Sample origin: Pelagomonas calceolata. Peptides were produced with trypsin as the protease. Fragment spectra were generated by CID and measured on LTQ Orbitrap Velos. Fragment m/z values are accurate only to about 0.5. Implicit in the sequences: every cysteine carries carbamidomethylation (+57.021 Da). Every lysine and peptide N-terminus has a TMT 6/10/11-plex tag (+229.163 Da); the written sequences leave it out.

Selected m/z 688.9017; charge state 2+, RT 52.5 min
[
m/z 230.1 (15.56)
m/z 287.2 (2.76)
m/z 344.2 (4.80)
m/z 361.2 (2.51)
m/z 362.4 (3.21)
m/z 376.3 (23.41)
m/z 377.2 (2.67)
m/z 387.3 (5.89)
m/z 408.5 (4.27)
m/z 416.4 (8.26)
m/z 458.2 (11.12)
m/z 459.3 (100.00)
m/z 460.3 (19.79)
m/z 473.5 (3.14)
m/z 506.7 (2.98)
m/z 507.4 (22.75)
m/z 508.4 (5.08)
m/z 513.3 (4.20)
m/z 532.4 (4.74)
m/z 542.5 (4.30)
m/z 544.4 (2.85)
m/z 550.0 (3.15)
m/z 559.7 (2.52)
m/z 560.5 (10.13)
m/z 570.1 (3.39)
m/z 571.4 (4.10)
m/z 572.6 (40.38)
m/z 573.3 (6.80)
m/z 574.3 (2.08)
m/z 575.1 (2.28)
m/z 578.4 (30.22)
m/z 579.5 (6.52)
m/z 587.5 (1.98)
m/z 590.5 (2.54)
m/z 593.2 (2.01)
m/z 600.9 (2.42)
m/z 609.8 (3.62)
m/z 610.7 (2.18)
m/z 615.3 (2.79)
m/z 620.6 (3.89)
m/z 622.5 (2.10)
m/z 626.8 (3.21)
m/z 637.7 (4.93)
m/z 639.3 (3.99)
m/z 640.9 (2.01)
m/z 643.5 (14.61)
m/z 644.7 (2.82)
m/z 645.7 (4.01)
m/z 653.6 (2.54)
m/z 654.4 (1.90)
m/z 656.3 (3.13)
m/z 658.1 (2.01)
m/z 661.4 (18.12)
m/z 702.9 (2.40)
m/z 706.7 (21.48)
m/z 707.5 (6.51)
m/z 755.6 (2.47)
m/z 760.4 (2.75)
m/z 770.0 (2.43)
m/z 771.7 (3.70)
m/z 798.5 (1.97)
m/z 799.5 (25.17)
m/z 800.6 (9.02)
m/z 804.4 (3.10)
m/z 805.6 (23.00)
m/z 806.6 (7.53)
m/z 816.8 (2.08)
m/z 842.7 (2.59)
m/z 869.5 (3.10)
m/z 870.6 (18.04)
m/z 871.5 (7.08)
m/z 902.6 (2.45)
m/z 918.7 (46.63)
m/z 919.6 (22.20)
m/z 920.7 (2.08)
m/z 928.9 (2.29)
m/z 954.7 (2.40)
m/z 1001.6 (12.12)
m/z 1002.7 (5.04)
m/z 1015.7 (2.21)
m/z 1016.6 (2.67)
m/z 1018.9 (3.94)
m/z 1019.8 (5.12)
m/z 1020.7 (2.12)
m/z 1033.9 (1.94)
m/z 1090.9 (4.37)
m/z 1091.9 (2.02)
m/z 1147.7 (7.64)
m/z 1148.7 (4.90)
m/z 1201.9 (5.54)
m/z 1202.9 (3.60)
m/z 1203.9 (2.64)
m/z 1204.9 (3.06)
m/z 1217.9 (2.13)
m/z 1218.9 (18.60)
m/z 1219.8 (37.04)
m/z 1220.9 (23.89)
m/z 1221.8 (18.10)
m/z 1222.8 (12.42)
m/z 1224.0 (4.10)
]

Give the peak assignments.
[(287.2, "b1"), (344.2, "b2"), (376.3, "y1"), (377.2, "y1 13C"), (459.3, "b3"), (460.3, "b3 13C"), (507.4, "y2"), (508.4, "y2 13C"), (544.4, "a4"), (560.5, "y3-H2O"), (572.6, "b4"), (578.4, "y3"), (579.5, "y3 13C"), (643.5, "a5"), (706.7, "y4"), (707.5, "y4 13C"), (799.5, "b6"), (800.6, "b6 13C"), (805.6, "y5"), (806.6, "y5 13C"), (870.6, "b7"), (871.5, "b7 13C"), (918.7, "y6"), (919.6, "y6 13C"), (1001.6, "b8"), (1002.7, "b8 13C"), (1015.7, "y7-H2O"), (1016.6, "y7-NH3")]

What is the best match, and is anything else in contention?
1. GGDIVQAMK - 0.99

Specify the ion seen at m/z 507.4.
The annotation at m/z 507.4 is y2, which stands for the last 2 residues (MK), charge 1+.

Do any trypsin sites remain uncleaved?
There are none.

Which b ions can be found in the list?
b1, b2, b3, b4, b6, b7 and b8.

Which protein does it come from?
Uncharacterized protein (PCAL00307_LOCUS12183, A0A7S4E8M4), residues 416 to 424 (not unique: other genes encoding it, 3).